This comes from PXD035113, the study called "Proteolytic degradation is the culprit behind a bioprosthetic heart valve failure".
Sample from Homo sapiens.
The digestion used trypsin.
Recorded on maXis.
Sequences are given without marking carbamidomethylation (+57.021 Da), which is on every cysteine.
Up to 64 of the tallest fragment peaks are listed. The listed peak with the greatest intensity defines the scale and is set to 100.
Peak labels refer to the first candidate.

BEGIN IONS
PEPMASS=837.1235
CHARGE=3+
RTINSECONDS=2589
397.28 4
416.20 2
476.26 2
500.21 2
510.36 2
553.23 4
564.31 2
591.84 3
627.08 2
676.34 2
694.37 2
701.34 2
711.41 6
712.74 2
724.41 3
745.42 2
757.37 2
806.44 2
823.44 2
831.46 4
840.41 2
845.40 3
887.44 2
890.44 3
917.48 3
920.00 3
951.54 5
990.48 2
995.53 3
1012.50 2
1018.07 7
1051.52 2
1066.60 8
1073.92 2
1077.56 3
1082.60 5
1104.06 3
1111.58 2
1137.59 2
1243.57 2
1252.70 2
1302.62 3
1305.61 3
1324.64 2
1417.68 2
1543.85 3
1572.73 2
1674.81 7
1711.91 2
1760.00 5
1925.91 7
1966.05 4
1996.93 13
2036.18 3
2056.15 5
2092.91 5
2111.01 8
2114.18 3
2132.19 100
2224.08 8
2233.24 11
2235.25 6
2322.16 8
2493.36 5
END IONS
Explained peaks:
* 564.31 = internal-PPVQAA
* 711.41 = y21³⁺
* 724.41 = y7
* 806.44 = y8-NH3
* 831.46 = prec-NH3³⁺
* 920.00 = y18²⁺
* 951.54 = y10
* 1018.07 = y20²⁺
* 1066.60 = y21²⁺
* 2132.19 = y21
* 2233.24 = y22
Assignment: EFTPPVQAAYQKVVAGVANALAHK - highly likely
Mods: none
Elemental formula: C115H181N31O32
Mass error: -0.1 ppm
Taxon: Homo sapiens
Neutral mass: 2508.349 Da
Stretches of unproven order: E1-F2, P5-V6, Q7-V14, A15-V17, A18-K24